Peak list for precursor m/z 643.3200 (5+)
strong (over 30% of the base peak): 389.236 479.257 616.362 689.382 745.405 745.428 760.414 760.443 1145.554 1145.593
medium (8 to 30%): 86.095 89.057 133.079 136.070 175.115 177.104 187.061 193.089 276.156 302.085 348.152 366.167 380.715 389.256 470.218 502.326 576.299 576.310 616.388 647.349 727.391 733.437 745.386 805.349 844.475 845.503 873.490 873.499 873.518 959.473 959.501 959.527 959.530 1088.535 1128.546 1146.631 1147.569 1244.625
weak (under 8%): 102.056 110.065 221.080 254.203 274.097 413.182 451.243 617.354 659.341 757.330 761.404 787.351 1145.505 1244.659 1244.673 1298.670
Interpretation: HLDIPIAISDATSLTEAGYVGEDVENILTR
Assignment confidence: high
Elemental formula: C140H226N36O50
Intensity explained: 35%
Backbone bonds with an ion: 13 of 29
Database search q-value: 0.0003
Species: Helicobacter pylori
Stretches of unproven order: H1-I4, I6-A7, S9-A11, T12-Y19, G21-E22, L28-R30
Labelled peaks:
| m/z | ion |
|---|---|
| 389.256 | y3 +LTR |
| 502.326 | y4 +I |
| 616.388 | y5 +N |
| 745.428 | y6 +E |
| 844.475 | y7 +V |
| 959.527 | y8 +D |
| 1145.593 | y10 +GE |
| 1244.659 | y11 +V |
| 479.257 | b4 |
| 576.310 | b5 +P |
| 760.443 | b7 +IA |
| 380.715 | b7(2+) |
| 873.518 | b8 +I |
| 1146.631 | b11 +SDA |
| 1128.546 | y10-NH3 |
| 86.095 | L/I immonium |
| 102.056 | E immonium |

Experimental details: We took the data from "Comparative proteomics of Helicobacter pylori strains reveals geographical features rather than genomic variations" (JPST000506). Digest: trypsin.